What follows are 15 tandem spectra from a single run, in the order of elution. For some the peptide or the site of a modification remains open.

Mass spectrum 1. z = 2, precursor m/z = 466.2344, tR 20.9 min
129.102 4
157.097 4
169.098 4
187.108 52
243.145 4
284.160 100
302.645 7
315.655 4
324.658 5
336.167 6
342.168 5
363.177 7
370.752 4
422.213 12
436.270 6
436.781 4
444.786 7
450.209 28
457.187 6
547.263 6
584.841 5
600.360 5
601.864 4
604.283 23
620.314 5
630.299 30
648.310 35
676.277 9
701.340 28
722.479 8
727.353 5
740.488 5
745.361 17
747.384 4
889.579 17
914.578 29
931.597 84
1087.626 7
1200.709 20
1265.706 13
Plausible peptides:
#1 SPQHPTPPA [90%]
Formula: C41H62N12O13; Matched intensity: 52%; Bonds covered: 5 of 8; Protein's organism: Homo sapiens
Identified fragments: 284.160 (y3) | 187.108 (y2) | 648.310 (b6) | 630.299 (b6-H2O) | 450.209 (b4) | 745.361 (b7) | 422.213 (a4) | 363.177 (internal PQH) | 336.167 (internal HPT) | 547.263 (b5) | 324.658 (b6++) | 727.353 (b7-H2O) | 620.314 (a6) | 157.097 (a2) | 169.098 (y2-H2O) | 315.655 (b6-H2O++) | 747.384 (y7)

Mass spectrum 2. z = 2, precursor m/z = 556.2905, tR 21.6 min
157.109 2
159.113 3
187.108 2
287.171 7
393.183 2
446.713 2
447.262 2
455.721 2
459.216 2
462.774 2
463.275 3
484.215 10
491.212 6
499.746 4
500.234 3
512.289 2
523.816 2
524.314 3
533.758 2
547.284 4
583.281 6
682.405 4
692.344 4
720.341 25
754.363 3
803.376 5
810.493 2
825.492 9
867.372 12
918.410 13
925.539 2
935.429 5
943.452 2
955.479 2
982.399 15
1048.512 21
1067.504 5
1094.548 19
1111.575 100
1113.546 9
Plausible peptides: no reliable match
Part of the spectrum fits: RPDDVHM[Oxidation]NI, 2+, precursor 556.76. Ions: 393.183 (y3) | 484.215 (b4) | 583.281 (b5) | 720.341 (b6) | 867.372 (b7)

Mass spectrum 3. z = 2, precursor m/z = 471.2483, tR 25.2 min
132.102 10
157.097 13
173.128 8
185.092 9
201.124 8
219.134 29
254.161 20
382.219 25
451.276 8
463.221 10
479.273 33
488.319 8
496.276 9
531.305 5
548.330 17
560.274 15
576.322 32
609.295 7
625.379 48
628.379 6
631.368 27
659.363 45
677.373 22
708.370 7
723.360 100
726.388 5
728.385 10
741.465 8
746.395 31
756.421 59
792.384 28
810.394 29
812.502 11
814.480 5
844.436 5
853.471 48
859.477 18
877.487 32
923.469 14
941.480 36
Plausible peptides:
#1 PRQPPM[Oxidation]SL [98%]
Formula: C40H68N12O12S; Matched intensity: 53%; Bonds covered: 7 of 7; Protein's organism: Homo sapiens
Identified fragments: 723.360 (b6) | 659.363 (b6-CH4SO) | 479.273 (b4) | 576.322 (b5) | 746.395 (b7-CH4SO) | 219.134 (y2) | 810.394 (b7) | 792.384 (b7-H2O) | 382.219 (b3) | 254.161 (b2) | 548.330 (a5) | 560.274 (y5) | 132.102 (y1) | 463.221 (y4) | 496.276 (y5-CH4SO) | 451.276 (a4) | 201.124 (y2-H2O) | 844.436 (y7)

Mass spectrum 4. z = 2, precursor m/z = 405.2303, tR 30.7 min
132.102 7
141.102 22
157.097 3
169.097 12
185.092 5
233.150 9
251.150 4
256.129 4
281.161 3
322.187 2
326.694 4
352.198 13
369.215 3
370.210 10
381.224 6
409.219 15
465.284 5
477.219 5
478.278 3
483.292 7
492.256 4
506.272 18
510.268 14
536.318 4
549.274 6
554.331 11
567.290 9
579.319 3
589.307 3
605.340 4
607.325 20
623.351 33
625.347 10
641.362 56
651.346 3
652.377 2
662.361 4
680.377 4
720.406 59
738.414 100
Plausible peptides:
#1 APSALHTL [99%]
Formula: C36H60N10O11; Matched intensity: 79%; Bonds covered: 7 of 7; Protein's organism: Homo sapiens
Identified fragments: 738.414 (y7) | 720.406 (y7-H2O) | 641.362 (y6) | 623.351 (y6-H2O) | 141.102 (a2) | 506.272 (internal PSALH) | 409.219 (internal SALH) | 352.198 (y3-H2O) | 169.097 (b2) | 554.331 (y5) | 370.210 (y3) | 233.150 (y2) | 132.102 (y1) | 483.292 (y4) | 465.284 (y4-H2O) | 185.092 (internal PS) | 536.318 (y5-H2O) | 251.150 (internal LH) | 256.129 (b3) | 157.097 (internal PS-CO) | 369.215 (internal PSAL) | 322.187 (internal ALH)

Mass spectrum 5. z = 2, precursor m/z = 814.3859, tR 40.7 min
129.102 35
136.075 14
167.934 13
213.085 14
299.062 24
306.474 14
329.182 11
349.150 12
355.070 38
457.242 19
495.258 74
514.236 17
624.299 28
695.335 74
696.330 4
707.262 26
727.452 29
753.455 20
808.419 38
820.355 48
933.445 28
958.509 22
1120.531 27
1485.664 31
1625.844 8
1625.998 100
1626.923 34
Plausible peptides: no confident match

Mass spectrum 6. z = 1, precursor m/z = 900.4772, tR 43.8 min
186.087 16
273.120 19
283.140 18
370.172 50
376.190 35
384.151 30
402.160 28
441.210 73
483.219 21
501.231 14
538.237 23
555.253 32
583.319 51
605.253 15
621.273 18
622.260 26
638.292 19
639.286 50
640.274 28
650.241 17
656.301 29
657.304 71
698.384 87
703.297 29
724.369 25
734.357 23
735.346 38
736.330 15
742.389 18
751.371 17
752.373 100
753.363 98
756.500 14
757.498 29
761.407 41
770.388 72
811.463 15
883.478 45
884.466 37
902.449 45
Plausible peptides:
#1 SPNAANTIL [90%]
Formula: C38H65N11O14; Matched intensity: 26%; Bonds covered: 4 of 8; Protein's organism: Homo sapiens
Identified fragments: 698.384 (y7-H2O) | 441.210 (b5) | 639.286 (b7-NH3) | 370.172 (b4) | 555.253 (b6) | 656.301 (b7) | 638.292 (b7-H2O) | 283.140 (internal PNA) | 751.371 (b8-H2O)

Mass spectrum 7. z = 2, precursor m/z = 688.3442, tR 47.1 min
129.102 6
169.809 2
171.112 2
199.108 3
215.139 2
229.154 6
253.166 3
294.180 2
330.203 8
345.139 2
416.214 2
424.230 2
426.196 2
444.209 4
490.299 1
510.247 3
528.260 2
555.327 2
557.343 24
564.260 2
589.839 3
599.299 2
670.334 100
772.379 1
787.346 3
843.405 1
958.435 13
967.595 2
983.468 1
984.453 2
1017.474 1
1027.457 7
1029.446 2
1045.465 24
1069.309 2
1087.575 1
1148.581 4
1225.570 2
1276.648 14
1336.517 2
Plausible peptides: unidentified

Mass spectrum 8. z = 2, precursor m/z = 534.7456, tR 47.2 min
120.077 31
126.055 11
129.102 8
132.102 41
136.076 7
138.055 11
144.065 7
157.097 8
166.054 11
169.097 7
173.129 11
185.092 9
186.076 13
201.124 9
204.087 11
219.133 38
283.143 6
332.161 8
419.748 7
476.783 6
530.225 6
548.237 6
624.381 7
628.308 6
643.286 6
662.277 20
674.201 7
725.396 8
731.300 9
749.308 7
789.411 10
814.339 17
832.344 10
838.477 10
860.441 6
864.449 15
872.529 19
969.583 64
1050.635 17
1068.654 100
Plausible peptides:
#1 SPFSENSTSL [99%]
Formula: C45H69N11O19; Matched intensity: 28%; Bonds covered: 7 of 9; Protein's organism: Homo sapiens
Identified fragments: 132.102 (y1) | 219.133 (y2) | 662.277 (b6) | 832.344 (b8-H2O) | 731.300 (b7-H2O) | 185.092 (b2) | 201.124 (y2-H2O) | 332.161 (b3) | 157.097 (a2) | 749.308 (b7) | 530.225 (b5-H2O) | 548.237 (b5)

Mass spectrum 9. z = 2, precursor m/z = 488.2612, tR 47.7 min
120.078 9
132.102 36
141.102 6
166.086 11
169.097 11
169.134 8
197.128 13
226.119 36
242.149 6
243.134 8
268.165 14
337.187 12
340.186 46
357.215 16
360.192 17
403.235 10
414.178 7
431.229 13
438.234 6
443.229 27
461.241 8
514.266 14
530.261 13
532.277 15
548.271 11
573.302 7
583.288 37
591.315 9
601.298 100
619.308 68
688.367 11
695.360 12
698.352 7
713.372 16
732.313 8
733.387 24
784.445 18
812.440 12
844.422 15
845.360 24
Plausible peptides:
#1 APVYTSPQL [90%]
Formula: C45H70N10O14; Matched intensity: 65%; Bonds covered: 6 of 8; Protein's organism: Homo sapiens
Identified fragments: 601.298 (b6-H2O) | 619.308 (b6) | 340.186 (y3-NH3) | 226.119 (internal PQ) | 132.102 (y1) | 360.192 (internal PVY) | 357.215 (y3) | 844.422 (b8) | 532.277 (b5) | 268.165 (b3) | 514.266 (b5-H2O) | 431.229 (b4) | 197.128 (internal PV) | 169.097 (b2) | 548.271 (internal PVYTS) | 403.235 (a4) | 591.315 (a6) | 461.241 (internal PVYT) | 243.134 (y2-NH3) | 169.134 (internal PV-CO) | 698.352 (b7-H2O) | 141.102 (a2) | 242.149 (y2-H2O)

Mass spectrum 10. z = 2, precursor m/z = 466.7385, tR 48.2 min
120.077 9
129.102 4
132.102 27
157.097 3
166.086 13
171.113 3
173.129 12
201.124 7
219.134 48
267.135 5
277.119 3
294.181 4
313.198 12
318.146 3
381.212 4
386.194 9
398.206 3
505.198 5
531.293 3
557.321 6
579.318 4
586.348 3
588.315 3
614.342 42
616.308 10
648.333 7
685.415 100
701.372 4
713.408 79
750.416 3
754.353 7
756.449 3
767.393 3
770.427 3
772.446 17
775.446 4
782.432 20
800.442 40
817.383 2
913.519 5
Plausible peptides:
#1 TPSPPVSTF [60%]
Identified fragments: 166.086 (y1) | 648.333 (b7-H2O) | 267.135 (y2) | 579.318 (b6) | 767.393 (b8) | 171.113 (a2)

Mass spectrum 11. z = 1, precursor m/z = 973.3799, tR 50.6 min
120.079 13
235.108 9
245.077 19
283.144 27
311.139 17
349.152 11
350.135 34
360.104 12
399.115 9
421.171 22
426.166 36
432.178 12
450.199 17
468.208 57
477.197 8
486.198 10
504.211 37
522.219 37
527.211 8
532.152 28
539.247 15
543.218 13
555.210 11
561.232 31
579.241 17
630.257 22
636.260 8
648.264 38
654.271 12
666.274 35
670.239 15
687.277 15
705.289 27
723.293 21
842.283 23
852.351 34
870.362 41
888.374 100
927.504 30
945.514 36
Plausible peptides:
#1 FYDEDGDL [85%]
Formula: C43H56N8O18; Matched intensity: 15%; Bonds covered: 5 of 7; Protein's organism: Homo sapiens
Identified fragments: 426.166 (b3) | 283.144 (a2) | 842.283 (b7) | 311.139 (b2) | 670.239 (b5) | 120.079 (imm F) | 555.210 (b4) | 527.211 (a4)

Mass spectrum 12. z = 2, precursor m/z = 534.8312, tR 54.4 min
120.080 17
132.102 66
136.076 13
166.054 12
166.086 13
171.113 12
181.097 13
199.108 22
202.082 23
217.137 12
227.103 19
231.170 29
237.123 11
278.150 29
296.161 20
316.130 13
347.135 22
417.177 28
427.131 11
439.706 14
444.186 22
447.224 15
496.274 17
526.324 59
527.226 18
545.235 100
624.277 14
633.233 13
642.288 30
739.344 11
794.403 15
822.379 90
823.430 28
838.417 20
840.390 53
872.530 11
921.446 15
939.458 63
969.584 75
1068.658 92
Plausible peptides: no peptide assigned

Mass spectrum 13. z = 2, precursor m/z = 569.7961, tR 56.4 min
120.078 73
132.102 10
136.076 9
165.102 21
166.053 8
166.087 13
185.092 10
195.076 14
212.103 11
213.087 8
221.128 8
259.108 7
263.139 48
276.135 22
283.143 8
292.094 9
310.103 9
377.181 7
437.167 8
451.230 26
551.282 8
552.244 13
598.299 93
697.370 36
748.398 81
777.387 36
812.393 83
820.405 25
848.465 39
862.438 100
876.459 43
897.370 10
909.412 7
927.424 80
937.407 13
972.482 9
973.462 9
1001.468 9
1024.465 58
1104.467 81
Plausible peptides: no peptide assigned
Part of the spectrum fits: NPDDVFREF, 2+, precursor 569.76. Ions: 166.087 (y1) | 212.103 (b2) | 451.230 (y3) | 598.299 (y4) | 697.370 (y5) | 812.393 (y6) | 927.424 (y7)

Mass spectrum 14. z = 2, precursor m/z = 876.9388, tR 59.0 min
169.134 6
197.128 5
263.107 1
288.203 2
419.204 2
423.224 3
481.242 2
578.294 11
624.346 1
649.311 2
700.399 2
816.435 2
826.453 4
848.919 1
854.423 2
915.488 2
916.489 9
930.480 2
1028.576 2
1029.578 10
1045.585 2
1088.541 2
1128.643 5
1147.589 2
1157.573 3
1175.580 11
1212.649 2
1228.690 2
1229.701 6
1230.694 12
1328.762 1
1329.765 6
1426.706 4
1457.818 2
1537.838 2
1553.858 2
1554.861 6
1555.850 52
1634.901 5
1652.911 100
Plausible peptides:
#1 RFDPFGPIGTSPPGPNP [90%]
Formula: C81H117N21O23; Matched intensity: 13%; Bonds covered: 6 of 16; Protein's organism: Homo sapiens
Identified fragments: 1175.580 (b11) | 578.294 (y6) | 1426.706 (b14) | 1157.573 (b11-H2O) | 1147.589 (a11) | 930.480 (b8) | 419.204 (b3) | 1088.541 (b10) | 481.242 (y5)

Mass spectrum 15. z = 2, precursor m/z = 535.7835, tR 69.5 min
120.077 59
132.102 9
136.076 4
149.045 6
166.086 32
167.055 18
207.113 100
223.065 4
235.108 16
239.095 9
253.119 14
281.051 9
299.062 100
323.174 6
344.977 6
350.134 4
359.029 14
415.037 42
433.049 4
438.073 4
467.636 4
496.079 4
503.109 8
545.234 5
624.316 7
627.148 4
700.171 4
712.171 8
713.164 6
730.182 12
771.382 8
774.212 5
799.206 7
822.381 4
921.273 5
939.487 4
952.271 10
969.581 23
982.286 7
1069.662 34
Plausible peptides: no peptide assigned

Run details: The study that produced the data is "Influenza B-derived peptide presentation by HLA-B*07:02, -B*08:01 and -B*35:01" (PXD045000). The analysed material came from Homo sapiens. The study identifies influenza B virus peptides presented by HLA-B*07:02, -B*08:01 and -B*35:01, using C1R B-lymphoblastoid cells transfected with each allele, infected with influenza B or left uninfected, and profiling HLA class I immunopeptidomes. This deposit holds the uninfected C1R.B*07:02 and C1R.B*35:01 samples, each split into 9 peptide fraction pools. No protease was added before measurement. Note that the instrument was Q Exactive.